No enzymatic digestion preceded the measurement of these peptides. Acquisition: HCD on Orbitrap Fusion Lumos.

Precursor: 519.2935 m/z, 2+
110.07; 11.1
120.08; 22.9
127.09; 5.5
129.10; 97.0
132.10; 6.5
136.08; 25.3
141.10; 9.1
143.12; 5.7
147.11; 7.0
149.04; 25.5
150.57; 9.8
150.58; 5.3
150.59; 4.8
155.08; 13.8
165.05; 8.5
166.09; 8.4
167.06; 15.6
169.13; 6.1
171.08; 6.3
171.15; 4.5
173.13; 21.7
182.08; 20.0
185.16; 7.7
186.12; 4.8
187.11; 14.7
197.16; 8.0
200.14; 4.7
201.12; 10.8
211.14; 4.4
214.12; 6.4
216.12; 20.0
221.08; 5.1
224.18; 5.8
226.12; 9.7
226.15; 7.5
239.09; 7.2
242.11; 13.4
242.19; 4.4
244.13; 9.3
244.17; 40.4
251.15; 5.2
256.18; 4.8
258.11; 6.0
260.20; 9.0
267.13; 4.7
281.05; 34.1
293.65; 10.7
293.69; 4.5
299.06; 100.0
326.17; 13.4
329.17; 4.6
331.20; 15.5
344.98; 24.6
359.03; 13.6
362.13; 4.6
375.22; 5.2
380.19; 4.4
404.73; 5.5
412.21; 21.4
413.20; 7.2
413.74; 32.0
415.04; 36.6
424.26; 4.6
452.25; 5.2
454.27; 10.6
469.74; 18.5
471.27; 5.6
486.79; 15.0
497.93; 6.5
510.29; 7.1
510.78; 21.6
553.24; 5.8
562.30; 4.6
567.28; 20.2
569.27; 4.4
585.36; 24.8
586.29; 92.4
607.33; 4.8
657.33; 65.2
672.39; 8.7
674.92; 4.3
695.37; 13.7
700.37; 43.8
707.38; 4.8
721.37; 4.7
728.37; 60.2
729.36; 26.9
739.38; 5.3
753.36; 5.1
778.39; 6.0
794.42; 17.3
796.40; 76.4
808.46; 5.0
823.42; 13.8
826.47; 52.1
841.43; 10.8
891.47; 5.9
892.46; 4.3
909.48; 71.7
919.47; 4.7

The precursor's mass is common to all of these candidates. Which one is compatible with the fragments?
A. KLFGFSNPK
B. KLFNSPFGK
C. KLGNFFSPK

Answer: C, KLGNFFSPK. Matched b and y ions stand at 7 for A, 5 for B and 10 for C.

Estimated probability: 99%
Ion assignments: 120.08 F immonium, 129.10 y1-H2O, 147.11 y1, 224.18 b2-H2O, 226.15 y2-H2O, 242.19 b2, 244.17 y2, 331.20 y3, 510.29 p-H2O++, 510.78 p-NH3++, 707.38 b6, 739.38 y6, 778.39 y7-H2O, 794.42 b7, 796.40 y7, 891.47 b8, 892.46 y8-NH3, 909.48 y8